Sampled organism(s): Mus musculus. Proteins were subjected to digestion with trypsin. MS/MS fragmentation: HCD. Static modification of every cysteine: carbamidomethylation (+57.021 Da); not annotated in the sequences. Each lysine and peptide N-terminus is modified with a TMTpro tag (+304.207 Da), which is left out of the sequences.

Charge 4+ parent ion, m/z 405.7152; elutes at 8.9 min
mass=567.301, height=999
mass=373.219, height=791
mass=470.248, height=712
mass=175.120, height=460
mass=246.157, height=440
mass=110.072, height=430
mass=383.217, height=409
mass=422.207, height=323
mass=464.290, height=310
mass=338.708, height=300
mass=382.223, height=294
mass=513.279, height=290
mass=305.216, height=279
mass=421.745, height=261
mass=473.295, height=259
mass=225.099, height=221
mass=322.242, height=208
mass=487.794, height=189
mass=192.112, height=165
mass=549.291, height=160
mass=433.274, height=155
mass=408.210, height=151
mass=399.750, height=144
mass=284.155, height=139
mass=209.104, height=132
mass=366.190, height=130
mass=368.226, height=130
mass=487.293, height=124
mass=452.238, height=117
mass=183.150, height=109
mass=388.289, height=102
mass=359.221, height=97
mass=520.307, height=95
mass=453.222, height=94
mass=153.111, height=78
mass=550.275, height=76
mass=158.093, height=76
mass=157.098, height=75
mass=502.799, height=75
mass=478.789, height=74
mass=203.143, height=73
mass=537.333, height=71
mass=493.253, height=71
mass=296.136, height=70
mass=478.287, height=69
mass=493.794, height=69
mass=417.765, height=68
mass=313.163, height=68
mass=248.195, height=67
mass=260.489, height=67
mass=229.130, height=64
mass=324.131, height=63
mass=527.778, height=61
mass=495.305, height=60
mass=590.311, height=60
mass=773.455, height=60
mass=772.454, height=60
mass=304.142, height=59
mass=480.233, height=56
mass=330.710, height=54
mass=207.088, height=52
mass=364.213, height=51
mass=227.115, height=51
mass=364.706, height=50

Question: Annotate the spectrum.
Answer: 110.072 Imm-H, 158.093 y(1)-NH3, 175.120 y(1), 192.112 y(3)++, 207.088 int SH-H2O, 209.104 int HA, 225.099 int SH, 227.115 y(4)-NH3++, 229.130 y(2)-NH3, 246.157 y(2), 284.155 y(5)++, 296.136 int SHA, 305.216 tag ion, 338.708 b(3)++, 366.190 y(3)-NH3, 373.219 b(4)-H3PO4++, 383.217 y(3), 421.745 b(5)-H3PO4++, 422.207 b(4)++, 433.274 b(1), 452.238 y(4)-H2O, 453.222 y(4)-NH3, 470.248 y(4), 478.287 b(6)-H3PO4++, 478.789 b(6)-H3PO4++ isotope, 520.307 b(2), 549.291 y(5)-H2O, 550.275 y(5)-NH3, 567.301 y(5)

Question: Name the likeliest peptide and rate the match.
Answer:
- QSRS[Phospho]PLPSHAR (confidence 99%)